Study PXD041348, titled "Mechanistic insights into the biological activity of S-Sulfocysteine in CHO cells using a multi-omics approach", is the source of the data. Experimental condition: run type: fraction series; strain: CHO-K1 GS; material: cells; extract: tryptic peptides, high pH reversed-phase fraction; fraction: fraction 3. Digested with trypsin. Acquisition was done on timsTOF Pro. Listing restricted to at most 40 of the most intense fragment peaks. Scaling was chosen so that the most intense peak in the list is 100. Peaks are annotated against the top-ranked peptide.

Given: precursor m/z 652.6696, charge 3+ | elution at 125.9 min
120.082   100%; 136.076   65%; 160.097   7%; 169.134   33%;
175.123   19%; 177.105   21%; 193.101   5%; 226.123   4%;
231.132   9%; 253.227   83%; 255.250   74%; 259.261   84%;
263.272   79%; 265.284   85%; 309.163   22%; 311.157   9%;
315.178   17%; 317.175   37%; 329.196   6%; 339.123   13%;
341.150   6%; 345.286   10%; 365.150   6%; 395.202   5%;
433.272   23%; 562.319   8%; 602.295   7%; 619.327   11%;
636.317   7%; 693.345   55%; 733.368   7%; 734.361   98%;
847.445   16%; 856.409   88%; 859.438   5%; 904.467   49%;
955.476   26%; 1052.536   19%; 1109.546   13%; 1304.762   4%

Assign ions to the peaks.
y_4 = 636.32, y_5 +G = 693.35, y_6 +Y = 856.41, y_7 +V = 955.48, y_8 +P = 1052.54, y_9 +G = 1109.55, b_1 +[+304.2071]-Q = 433.27, b_2 +E = 562.32, b_4 +GD = 734.36, b_5 +L = 847.45, b_6 +G = 904.47, immonium F = 120.08, immonium Y = 136.08

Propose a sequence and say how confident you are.
[+304.2071]-QEGDLGPVYGFQWR - 0.99

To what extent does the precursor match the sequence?
Calculation gives m/z 652.6693, hence an error of +0.4 ppm.

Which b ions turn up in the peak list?
b1, b2, b4, b5 and b6.

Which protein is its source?
Thymidylate synthase (H671_2g7347, A0A061ICZ5), residues 150 to 163; it is shared, with other genes numbering 1.

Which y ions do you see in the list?
y4, y5, y6, y7, y8 and y9.